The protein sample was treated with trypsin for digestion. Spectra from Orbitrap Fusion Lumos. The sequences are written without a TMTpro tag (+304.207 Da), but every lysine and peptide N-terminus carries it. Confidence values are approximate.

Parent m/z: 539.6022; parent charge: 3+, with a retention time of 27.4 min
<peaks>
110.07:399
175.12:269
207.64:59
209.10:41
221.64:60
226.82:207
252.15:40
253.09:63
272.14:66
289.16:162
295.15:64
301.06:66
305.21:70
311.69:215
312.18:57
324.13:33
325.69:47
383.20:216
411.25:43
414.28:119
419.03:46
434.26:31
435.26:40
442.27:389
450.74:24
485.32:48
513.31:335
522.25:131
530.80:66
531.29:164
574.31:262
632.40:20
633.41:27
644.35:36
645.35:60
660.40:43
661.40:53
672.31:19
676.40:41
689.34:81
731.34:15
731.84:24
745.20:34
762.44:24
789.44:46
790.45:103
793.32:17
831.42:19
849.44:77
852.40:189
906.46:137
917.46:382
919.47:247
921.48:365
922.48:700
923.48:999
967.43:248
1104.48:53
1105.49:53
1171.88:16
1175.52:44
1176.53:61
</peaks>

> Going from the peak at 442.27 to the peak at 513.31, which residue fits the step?
The match is alanine (A): gap 71.04, residue mass 71.04.

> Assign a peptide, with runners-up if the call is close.
HAHDYDYVHR (confidence 99%)

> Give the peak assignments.
y1 (175.12) | y2 (312.18) | y3 (411.25) | y4 (574.31) | y5 (689.34) | y6 (852.40) | y7 (967.43) | y8 (1104.48) | y9 (1175.52) | b1 (442.27) | b1^2 (221.64) | b2 (513.31) | b3^2 (325.69) | b4^2 (383.20) | b6^2 (522.25) | y2-17 (295.15) | y5-17 (672.31) | a1 (414.28) | a2 (485.32) | internal-AHD (324.13) | imm H (110.07) | whole tag (305.21) | y8 13C (1105.49) | y9 13C (1176.53)

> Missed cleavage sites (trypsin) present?
Missed cleavages: none.

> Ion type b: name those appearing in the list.
b1, b2, b3, b4 and b6.

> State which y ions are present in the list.
y1, y2, y3, y4, y5, y6, y7, y8 and y9.

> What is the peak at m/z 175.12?
The peak at m/z 175.12 is y1: the last residue (R), charge 1+.